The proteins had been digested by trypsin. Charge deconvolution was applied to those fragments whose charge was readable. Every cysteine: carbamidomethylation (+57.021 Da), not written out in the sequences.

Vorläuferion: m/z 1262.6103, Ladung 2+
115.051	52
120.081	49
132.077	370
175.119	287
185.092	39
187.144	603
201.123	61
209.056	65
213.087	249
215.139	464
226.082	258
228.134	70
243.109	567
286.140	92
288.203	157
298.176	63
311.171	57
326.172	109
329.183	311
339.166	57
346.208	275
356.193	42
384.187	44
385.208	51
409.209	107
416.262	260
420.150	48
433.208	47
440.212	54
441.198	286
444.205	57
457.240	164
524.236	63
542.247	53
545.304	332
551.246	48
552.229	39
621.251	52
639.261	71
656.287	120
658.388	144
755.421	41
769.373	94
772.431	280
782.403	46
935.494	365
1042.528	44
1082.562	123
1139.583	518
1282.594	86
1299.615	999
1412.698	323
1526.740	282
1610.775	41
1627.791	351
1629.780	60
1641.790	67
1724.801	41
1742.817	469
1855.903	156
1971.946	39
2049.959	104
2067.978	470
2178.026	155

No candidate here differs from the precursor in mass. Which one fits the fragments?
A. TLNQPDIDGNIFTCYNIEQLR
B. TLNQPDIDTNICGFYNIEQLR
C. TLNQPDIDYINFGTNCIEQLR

The peptide is TLNQPDIDTNICGFYNIEQLR (B).

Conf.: high, 99%
What each peak is: 120.081 (imm. F), 175.119 (y1), 185.092 (internal-PD-CO), 187.144 (a2), 213.087 (internal-PD), 215.139 (b2), 228.134 (internal-LN), 243.109 (internal-NQ), 288.203 (y2), 311.171 (b3-H2O), 326.172 (internal-PDI), 329.183 (b3), 356.193 (internal-LNQ), 416.262 (y3), 440.212 (b4-NH3), 441.198 (internal-PDID), 444.205 (internal-IDTN), 457.240 (b4), 542.247 (internal-PDIDT), 545.304 (y4), 656.287 (internal-PDIDTN), 658.388 (y5), 772.431 (y6), 782.403 (b7), 935.494 (y7), 1082.562 (y8), 1139.583 (y9), 1282.594 (y10-NH3), 1299.615 (y10), 1412.698 (y11), 1526.740 (y12), 1610.775 (y13-NH3), 1627.791 (y13), 1724.801 (y14-H2O), 1742.817 (y14), 1855.903 (y15), 2049.959 (y17-H2O), 2067.978 (y17), 2178.026 (y18-H2O)